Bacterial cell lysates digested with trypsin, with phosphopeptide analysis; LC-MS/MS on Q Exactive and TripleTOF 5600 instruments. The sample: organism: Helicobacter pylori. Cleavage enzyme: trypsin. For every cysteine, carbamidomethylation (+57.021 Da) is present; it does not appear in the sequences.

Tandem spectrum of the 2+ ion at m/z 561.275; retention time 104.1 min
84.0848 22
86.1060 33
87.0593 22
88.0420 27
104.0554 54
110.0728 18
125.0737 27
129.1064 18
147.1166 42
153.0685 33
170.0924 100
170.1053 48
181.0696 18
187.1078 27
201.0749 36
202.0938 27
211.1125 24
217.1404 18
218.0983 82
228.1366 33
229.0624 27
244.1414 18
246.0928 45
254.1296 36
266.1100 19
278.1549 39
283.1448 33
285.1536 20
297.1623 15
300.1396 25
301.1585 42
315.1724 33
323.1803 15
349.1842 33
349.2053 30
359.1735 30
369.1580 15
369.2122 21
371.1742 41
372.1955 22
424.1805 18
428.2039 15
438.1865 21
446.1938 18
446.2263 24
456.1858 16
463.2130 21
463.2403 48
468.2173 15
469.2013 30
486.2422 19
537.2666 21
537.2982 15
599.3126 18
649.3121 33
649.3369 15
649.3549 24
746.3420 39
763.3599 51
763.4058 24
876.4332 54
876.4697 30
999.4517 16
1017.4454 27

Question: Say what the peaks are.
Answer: 104.0554 [imm. M] | 147.1166 [y1] | 218.0983 [a2] | 229.0624 [b2-NH3] | 246.0928 [b2] | 278.1549 [y2] | 349.1842 [y3] | 359.1735 [b3] | 456.1858 [b4-NH3] | 463.2403 [y4] | 649.3369 [y6] | 746.3420 [y7-NH3] | 876.4697 [y8]

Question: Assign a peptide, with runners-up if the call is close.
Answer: NMLNSVNAMK [99%]

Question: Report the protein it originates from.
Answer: Glutamine--fructose-6-phosphate aminotransferase [isomerizing] (glmS, O26060, Helicobacter pylori), residues 428 to 437.

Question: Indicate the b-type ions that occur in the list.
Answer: b2 and b3.